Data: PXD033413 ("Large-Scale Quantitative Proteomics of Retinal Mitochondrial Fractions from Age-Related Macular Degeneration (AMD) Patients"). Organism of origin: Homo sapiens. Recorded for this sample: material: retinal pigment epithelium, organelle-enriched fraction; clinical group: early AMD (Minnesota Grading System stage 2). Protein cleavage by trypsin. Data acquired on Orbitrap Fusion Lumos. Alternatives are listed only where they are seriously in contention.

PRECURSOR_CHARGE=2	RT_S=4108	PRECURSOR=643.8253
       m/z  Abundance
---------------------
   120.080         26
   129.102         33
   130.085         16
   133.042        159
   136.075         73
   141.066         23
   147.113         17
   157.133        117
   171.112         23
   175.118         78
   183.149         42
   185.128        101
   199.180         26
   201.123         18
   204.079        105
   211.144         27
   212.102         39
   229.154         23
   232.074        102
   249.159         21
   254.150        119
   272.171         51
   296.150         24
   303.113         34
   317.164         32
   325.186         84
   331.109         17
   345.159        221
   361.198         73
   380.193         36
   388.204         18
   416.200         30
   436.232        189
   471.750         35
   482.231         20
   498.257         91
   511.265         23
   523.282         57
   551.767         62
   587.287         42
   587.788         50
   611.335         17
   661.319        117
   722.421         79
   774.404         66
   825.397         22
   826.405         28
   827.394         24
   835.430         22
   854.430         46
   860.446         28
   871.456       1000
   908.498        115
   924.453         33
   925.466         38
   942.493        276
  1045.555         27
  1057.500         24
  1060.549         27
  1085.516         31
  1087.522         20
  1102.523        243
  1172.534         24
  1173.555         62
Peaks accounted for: 175.12 (y1) | 361.20 (y2) | 498.26 (y3) | 661.32 (y4) | 774.40 (y5) | 871.46 (y6) | 436.23 (y6^2) | 942.49 (y7) | 471.75 (y7^2) | 1102.52 (y8) | 551.77 (y8^2) | 1173.56 (y9) | 587.29 (y9^2) | 185.13 (b2) | 345.16 (b3) | 416.20 (b4) | 854.43 (y6-NH3) | 925.47 (y7-NH3) | 157.13 (a2) | 317.16 (a3) | 388.20 (a4) | 183.15 (int(PL-CO)) | 204.08 (int(AC[Carbamidomethyl]-CO)) | 211.14 (int(PL)) | 232.07 (int(AC[Carbamidomethyl])) | 303.11 (int(AC[Carbamidomethyl]A)) | 511.27 (int(PLYH)) | 133.04 (Imm-C(cam)) | 136.08 (Imm-Y) | 587.79 (y9^2 13C)
Plausible peptides:
* LAC[Carbamidomethyl]APLYHWR (confidence 99%)
Molecular formula: C60H87N17O13S
Theoretical neutral mass: 1285.6390 Da
Mass error: -2.3 ppm
Explained intensity: 75%
Cleavages seen: 9 of 9
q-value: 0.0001
Species: Homo sapiens